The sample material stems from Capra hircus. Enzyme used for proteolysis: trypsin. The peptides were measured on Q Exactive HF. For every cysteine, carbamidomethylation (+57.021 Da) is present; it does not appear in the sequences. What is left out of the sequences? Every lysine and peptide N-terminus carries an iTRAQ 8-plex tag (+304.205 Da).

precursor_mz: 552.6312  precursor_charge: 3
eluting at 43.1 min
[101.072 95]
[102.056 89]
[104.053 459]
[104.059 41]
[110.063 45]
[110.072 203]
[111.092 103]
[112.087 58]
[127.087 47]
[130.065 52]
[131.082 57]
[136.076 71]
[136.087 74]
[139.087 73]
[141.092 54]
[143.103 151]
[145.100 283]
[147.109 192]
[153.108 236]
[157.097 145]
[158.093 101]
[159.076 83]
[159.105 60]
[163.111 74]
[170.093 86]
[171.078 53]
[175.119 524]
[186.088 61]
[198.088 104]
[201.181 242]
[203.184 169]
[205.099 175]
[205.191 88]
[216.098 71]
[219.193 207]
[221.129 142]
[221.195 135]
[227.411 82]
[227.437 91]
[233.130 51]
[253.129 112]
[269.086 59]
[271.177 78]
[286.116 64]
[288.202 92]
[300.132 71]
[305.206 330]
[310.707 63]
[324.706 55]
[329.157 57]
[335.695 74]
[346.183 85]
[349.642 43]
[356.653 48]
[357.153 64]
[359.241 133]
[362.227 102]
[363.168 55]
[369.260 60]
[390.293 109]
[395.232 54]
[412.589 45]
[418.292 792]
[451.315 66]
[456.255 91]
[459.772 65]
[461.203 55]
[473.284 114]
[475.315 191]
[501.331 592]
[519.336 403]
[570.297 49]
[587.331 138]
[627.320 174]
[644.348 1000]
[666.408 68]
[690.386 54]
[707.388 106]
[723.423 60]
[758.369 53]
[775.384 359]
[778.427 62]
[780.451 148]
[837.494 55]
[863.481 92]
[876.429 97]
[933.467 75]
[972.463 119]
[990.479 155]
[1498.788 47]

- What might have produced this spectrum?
  LTFGGTMGNNALR
Assignment confidence: confident, 99%
Not ruled out: n/a

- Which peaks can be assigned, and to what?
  {"104.053": "immonium M", "112.087": "immonium R-NH3", "131.082": "internal GT-CO", "158.093": "y1-NH3", "159.076": "internal GT", "175.119": "y1", "186.088": "internal NA", "198.088": "internal GGT-H2O", "216.098": "internal GGT", "271.177": "y2-NH3", "286.116": "internal GNN", "288.202": "y2", "357.153": "internal GNNA", "359.241": "y3", "363.168": "internal TFGG", "418.292": "b1", "456.255": "y4-NH3", "473.284": "y4", "501.331": "b2-H2O", "519.336": "b2", "570.297": "y5-NH3", "587.331": "y5", "627.320": "y6-NH3", "644.348": "y6", "666.408": "b3", "723.423": "b4", "758.369": "y7-NH3", "775.384": "y7", "780.451": "b5", "863.481": "b6-H2O", "876.429": "y8", "933.467": "y9", "972.463": "y10-H2O", "990.479": "y10"}